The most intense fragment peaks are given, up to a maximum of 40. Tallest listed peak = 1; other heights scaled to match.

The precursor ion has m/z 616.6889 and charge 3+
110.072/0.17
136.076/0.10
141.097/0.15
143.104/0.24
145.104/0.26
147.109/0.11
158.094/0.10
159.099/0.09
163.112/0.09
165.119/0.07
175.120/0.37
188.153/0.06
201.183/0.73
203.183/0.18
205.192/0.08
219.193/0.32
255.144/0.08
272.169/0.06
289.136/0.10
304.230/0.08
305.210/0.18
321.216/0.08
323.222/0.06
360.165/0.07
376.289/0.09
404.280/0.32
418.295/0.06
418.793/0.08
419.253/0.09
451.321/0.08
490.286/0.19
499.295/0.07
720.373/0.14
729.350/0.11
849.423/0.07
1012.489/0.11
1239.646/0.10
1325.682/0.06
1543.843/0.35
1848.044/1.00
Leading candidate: [iTRAQ8plex]-VK[iTRAQ8plex]YETELAMR
Estimated confidence: firm
Modifications: an iTRAQ 8-plex tag on the N-terminus and an iTRAQ 8-plex tag on K2; Molecular formula: C68[13C]14H138N20[15N]2O23S; Theoretical neutral mass: 1847.0436 Da; Mass error: +0.7 ppm; Backbone bonds with an ion: 6 of 9; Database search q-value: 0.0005; Source protein: Keratin, type I cytoskeletal 18 (KRT18, P05783); Organism: Homo sapiens; Stretches of unproven order: T5-E6, L7-M9
Ions assigned: Y immonium 136.076, y1-NH3+ 158.094, y1+ 175.120, y2-NH3+ 289.136, y3-NH3+ 360.165, a1+ 376.289, b1+ 404.280, b2++ 418.793, y4+ 490.286, y6+ 720.373, y7+ 849.423, y8+ 1012.489

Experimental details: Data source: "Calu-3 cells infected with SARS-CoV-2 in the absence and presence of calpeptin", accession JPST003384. The biological material was derived from Homo sapiens. Cell lysate proteins digested and fractionated (apparently cation exchange, CEX fractions); 85 min LC gradient on a TripleTOF 5600. Proteins were proteolysed with trypsin. Instrument for these spectra: TripleTOF 5600.